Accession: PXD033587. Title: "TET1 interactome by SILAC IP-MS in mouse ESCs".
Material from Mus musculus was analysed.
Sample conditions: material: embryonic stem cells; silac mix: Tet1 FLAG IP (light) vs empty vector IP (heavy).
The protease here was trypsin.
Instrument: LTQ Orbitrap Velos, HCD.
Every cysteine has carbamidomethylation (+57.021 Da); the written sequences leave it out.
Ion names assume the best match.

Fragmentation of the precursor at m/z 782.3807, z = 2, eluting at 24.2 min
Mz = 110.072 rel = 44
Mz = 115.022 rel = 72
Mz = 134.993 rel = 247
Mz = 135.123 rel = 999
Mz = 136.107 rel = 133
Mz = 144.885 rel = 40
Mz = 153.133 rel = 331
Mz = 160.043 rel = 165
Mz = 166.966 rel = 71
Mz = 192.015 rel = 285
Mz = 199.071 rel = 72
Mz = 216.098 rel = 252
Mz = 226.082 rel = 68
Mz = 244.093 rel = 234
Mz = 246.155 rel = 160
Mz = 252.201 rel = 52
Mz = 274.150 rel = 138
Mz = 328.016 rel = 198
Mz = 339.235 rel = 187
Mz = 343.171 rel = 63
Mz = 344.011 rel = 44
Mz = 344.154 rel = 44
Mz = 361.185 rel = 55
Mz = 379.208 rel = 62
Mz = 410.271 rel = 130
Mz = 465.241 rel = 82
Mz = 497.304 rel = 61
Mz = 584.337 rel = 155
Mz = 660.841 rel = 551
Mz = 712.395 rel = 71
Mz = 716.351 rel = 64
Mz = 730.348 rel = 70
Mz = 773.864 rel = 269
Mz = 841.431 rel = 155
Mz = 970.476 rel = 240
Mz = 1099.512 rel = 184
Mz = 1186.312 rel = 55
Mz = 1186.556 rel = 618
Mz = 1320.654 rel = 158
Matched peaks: 135.123 (y1-H2O+); 1186.556 (y11+); 660.841 (y12++); 153.133 (y1+); 773.864 (parent-NH3++); 216.098 (a2+); 970.476 (y9+); 244.093 (b2+); 339.235 (y3+); 1099.512 (y10+); 584.337 (y6+); 841.431 (y8+); 136.107 (y1-NH3+); 410.271 (y4+); 465.241 (b4+); 712.395 (y7+); 226.082 (b2-H2O+); 716.351 (y13-H2O++); 497.304 (y5+); 361.185 (b3-NH3+); 252.201 (y2+)
Candidate peptides: {"NEK[Label:13C(6)]SEEEQSSASVK[Label:13C(6)]": "near certain"}
PTMs: a heavy SILAC label on K3 and a heavy SILAC label on K14; Theoretical neutral mass: 1562.7463 Da; Mass error: +0.4 ppm; Matched intensity: 71%; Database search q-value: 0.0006; Protein: Heterogeneous nuclear ribonucleoproteins C1/C2 (Hnrnpc, Q9Z204); Residues: 238-251